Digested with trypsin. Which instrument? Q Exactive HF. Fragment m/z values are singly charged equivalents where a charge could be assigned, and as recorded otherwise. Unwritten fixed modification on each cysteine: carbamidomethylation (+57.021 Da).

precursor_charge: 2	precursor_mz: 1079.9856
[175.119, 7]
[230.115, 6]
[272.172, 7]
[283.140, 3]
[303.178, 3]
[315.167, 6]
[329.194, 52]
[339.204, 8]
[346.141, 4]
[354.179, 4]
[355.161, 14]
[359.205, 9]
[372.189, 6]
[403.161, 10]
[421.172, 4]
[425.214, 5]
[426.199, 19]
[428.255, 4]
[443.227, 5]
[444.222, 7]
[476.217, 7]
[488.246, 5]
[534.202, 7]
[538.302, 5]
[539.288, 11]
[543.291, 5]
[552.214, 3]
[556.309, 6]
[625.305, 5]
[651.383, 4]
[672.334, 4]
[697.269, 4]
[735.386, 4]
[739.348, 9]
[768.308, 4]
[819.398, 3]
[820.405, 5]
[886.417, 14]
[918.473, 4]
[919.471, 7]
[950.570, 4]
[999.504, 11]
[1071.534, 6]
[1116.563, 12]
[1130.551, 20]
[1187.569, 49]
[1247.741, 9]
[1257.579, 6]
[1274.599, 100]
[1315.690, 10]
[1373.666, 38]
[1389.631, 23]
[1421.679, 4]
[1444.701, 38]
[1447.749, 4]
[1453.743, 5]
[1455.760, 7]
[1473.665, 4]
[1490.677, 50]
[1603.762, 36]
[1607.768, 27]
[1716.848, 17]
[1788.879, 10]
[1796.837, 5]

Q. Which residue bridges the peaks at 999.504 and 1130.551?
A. The gap comes to 131.047. The residue that fits is methionine (M), residue mass 131.040.

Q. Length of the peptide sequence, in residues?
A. Residues: 19.

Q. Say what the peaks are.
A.
175.119 → y(1)
272.172 → y(2)
315.167 → int AVSG
346.141 → b(3)-H2O
359.205 → y(3)
403.161 → b(4)-H2O
421.172 → b(4)
488.246 → y(4)
534.202 → b(5)-H2O
552.214 → b(5)
625.305 → y(5)
697.269 → b(6)-H2O
739.348 → y(6)
768.308 → b(7)-H2O
886.417 → y(7)
999.504 → y(8)
1130.551 → y(9)
1187.569 → y(10)
1257.579 → y(11)-NH3
1274.599 → y(11)
1373.666 → y(12)
1444.701 → y(13)
1607.768 → y(14)

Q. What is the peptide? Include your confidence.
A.
1. ESFGMYAVSGMLFNHESPR 99%